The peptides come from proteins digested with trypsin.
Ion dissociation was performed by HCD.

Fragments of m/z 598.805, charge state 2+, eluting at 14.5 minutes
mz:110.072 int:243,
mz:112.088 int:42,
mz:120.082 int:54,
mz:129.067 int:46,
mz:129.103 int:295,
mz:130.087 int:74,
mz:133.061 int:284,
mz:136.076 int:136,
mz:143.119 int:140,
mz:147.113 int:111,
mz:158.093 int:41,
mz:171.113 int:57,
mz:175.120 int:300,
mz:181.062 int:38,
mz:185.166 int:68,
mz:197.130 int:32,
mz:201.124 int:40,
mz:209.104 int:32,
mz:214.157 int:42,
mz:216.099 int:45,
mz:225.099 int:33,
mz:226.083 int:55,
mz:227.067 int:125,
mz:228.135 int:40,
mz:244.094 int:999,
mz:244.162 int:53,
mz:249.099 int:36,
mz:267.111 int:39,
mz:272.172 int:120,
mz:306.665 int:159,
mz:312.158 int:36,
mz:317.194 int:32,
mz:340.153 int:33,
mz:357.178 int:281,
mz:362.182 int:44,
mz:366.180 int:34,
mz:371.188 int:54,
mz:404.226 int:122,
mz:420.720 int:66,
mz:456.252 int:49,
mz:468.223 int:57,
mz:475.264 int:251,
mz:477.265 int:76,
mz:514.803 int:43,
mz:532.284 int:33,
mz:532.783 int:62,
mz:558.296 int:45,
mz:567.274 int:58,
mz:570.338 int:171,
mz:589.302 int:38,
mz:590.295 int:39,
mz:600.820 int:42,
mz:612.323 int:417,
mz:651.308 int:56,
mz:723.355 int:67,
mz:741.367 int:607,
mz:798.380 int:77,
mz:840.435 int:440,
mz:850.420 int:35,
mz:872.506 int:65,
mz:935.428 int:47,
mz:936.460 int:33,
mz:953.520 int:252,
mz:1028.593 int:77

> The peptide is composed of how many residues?
11 residues long.

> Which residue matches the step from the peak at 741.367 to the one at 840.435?
For a gap of 99.068, the match is valine (V), with residue mass 99.068.

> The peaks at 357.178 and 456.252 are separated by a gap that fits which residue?
The gap comes to 99.074. The residue that fits is valine (V), residue mass 99.068.

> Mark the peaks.
175.120 is y1 | 317.194 is y3 | 404.226 is y4 | 475.264 is y5 | 612.323 is y6 | 306.665 is y6^2 | 741.367 is y7 | 371.188 is y7^2 | 840.435 is y8 | 420.720 is y8^2 | 953.520 is y9 | 477.265 is y9^2 | 244.094 is b2 | 357.178 is b3 | 456.252 is b4 | 158.093 is y1-17 | 723.355 is y7-18 | 362.182 is y7-18^2 | 532.284 is y10-18^2 | 532.783 is y10-17^2 | 226.083 is b2-18 | 227.067 is b2-17 | 340.153 is b3-17 | 567.274 is b5-18 | 216.099 is a2 | 590.295 is p-17^2 | 209.104 is internal HA | 249.099 is internal EH-18 | 267.111 is internal EH | 366.180 is internal VEH | 110.072 is imm. H | 112.088 is imm. R-17

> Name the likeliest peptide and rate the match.
DQLVEHASAAR, 0.99

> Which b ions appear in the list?
b2, b3 and b4.

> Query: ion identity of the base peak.
The peak at m/z 244.094 is b2: the first 2 residues (DQ), charge 1+.

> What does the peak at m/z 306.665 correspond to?
m/z 306.665, ion y6^2, the last 6 residues (HASAAR), charge 2+.